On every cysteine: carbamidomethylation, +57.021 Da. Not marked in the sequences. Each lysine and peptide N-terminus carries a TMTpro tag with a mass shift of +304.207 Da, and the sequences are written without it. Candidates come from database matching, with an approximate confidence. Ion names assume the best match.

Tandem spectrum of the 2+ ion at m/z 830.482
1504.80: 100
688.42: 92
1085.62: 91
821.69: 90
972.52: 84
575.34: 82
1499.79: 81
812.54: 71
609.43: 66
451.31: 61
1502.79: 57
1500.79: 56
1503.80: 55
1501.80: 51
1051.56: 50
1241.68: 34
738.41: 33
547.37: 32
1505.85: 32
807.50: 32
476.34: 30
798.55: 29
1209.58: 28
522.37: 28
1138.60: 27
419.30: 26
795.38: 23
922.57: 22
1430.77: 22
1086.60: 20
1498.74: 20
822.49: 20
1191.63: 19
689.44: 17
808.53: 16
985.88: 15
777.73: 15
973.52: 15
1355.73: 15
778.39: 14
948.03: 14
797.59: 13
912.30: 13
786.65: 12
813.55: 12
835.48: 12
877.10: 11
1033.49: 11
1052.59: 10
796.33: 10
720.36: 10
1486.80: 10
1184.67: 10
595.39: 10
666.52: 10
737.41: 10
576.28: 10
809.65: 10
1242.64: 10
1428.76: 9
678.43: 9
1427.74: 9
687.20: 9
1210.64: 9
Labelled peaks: y1+ at 451.31, y2+ at 522.37, y3+ at 609.43, y4+ at 738.41, y6+ at 972.52, y7+ at 1085.62, y8+ at 1184.67, y9+ at 1241.68, b1+ at 419.30, b2+ at 476.34, b3+ at 575.34, b4+ at 688.42, b5+ at 835.48, b6+ at 922.57, b7+ at 1051.56, b8+ at 1138.60, b9+ at 1209.58, y4-H2O+ at 720.36, b7-H2O+ at 1033.49, b9-H2O+ at 1191.63, a3+ at 547.37, precursor-H2O++ at 821.69, b3+ M+1 at 576.28, b4+ M+1 at 689.44, y6+ M+1 at 973.52, b7+ M+1 at 1052.59, y7+ M+1 at 1086.60, b9+ M+1 at 1210.64, y9+ M+1 at 1242.64
Sequences that fit:
  NGVLFSESAK, 99%
PTMs: only the fixed ones; Monoisotopic mass: 1658.9489 Da; Cleavages seen: 9 of 9; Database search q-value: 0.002; Protein match: Methylcrotonoyl-CoA carboxylase beta chain, mitochondrial (MCCC2, Q9HCC0); Location: 373-382

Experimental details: The material is from Homo sapiens. Recorded for this sample: strain: HEK293; material: streptavidin pulldown of cell lysate; extract: biotinylated proteins (BASU proximity labelling, streptavidin enrichment); mixed conditions: ZIKV sfRNA-BoxB or control RNA motif, Zika virus or mock infection. Protein digestion was performed with trypsin. The instrument in this experiment was Q Exactive HF; ions were fragmented by CID. MS2 resolution: low (0.5 m/z tolerance).